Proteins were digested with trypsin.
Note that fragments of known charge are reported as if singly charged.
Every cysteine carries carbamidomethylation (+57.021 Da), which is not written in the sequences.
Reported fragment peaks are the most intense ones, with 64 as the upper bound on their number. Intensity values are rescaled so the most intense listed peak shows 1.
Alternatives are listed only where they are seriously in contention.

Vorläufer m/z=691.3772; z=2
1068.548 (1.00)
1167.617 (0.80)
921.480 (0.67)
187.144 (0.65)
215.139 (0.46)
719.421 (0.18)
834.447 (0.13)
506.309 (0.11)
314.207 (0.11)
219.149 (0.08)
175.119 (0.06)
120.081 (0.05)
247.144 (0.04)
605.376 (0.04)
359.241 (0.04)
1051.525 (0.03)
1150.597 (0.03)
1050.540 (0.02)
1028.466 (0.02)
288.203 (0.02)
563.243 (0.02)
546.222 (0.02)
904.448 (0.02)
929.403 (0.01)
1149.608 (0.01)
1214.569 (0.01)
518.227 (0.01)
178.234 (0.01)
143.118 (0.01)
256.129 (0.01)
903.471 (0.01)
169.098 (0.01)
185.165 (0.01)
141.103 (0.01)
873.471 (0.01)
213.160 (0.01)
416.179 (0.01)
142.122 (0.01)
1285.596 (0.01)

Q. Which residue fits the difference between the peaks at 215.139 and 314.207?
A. A difference of 99.068 is observed; it matches valine (V), residue mass 99.068.

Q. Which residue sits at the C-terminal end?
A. It is arginine (R).

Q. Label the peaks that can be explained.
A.
120.081,Imm-F
175.119,y1
185.165,IV-CO internal
187.144,a2
213.160,IV internal
215.139,b2
219.149,VF-CO internal
247.144,VF internal
288.203,y2
314.207,b3
359.241,y3
416.179,SDNV internal
506.309,y4
605.376,y5
719.421,y6
834.447,y7
903.471,y8-H2O
904.448,y8-NH3
921.480,y8
1050.540,y9-H2O
1051.525,y9-NH3
1068.548,y9
1149.608,y10-H2O
1150.597,y10-NH3
1167.617,y10

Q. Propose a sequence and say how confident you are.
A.
1. TIVFSDNVFALR 0.99

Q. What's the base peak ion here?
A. m/z 1068.548 is due to y9, that is, the last 9 residues (FSDNVFALR), charge 1+.

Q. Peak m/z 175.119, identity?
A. m/z 175.119, ion y1, the last residue (R), charge 1+.

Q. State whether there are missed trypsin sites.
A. No missed sites.